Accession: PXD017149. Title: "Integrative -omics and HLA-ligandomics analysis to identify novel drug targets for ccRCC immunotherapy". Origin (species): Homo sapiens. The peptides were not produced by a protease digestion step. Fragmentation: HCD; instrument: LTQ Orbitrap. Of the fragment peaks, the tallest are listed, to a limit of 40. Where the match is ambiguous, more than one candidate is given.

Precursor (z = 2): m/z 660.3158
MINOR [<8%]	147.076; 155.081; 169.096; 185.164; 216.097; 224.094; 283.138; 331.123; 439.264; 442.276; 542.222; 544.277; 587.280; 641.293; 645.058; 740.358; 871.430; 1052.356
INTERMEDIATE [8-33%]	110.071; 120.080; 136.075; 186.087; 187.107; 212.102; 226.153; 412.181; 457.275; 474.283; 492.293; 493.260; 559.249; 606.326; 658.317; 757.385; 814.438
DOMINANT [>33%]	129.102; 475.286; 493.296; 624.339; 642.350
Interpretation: NPAEFVVNTSNAG, very high
Theoretical neutral mass: 1318.6153 Da | Mass error: +1.3 ppm | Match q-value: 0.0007
What each peak is:
immonium F	120.080
y2+	147.076
b2+	212.102
b3+	283.138
y4-NH3+	331.123
b4+	412.181
b5-NH3+	542.222
internal PAEFV	544.277
b5+	559.249
b6-NH3+	641.293
b6+	658.317
b7-NH3+	740.358
b7+	757.385
b8+	871.430